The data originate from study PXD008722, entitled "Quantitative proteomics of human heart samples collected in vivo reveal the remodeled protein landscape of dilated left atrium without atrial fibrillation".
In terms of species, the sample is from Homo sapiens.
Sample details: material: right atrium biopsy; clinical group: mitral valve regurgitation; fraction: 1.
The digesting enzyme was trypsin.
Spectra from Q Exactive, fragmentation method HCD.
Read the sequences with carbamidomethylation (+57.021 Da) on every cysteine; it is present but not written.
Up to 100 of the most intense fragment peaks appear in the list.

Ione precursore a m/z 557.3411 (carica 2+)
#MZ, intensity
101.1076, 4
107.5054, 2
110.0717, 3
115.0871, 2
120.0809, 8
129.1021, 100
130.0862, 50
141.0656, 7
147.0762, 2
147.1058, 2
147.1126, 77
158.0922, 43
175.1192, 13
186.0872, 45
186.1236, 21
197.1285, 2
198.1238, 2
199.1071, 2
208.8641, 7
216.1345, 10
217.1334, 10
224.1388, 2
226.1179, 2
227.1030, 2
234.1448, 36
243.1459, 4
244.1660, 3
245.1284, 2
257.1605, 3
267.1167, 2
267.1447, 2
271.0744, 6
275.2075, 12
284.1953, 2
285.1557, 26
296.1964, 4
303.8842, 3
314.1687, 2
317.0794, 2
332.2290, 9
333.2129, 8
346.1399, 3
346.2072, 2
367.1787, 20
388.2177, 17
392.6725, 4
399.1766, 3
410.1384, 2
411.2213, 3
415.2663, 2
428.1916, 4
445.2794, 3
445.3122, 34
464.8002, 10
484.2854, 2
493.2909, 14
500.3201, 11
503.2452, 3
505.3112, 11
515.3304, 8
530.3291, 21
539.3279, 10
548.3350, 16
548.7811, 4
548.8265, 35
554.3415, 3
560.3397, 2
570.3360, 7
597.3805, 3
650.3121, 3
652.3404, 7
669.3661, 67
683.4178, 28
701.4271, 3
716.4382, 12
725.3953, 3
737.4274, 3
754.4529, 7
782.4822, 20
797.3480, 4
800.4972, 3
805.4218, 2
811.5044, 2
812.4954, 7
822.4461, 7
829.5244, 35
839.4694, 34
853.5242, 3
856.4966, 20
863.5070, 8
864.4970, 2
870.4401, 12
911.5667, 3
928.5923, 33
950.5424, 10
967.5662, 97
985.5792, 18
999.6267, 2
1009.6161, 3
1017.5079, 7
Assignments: 101.1076 -> imm(K), 129.1021 -> y(1)-H2O, 130.0862 -> y(1)-NH3, 147.1126 -> y(1), 158.0922 -> a(2), 186.0872 -> b(2), 186.1236 -> internal GK, 257.1605 -> a(3), 267.1447 -> b(3)-H2O, 275.2075 -> y(2), 284.1953 -> internal AVI, 285.1557 -> b(3), 332.2290 -> y(3), 415.2663 -> y(7)++, 445.3122 -> y(4), 464.8002 -> y(8)++, 484.2854 -> b(9)++, 500.3201 -> y(9)++, 548.3350 -> prec-H2O++, 548.8265 -> prec-NH3++, 554.3415 -> b(5), 560.3397 -> y(5), 652.3404 -> b(6)-NH3, 669.3661 -> b(6), 716.4382 -> y(6), 812.4954 -> y(7)-NH3, 822.4461 -> b(8)-NH3, 829.5244 -> y(7), 839.4694 -> b(8), 911.5667 -> y(8)-NH3, 928.5923 -> y(8), 950.5424 -> b(9)-NH3, 967.5662 -> b(9), 999.6267 -> y(9)
Ranking: {"NAVIRDLGKK": "99%"}
Modified residues: none | Monoisotopic mass: 1112.6666 Da | Precursor mass error: +0.9 ppm | Backbone bonds with an ion: 9 of 9 | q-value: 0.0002 | Protein match: Myopalladin (MYPN, Q86TC9) | Residues: 881-890 | Order taken from the database: none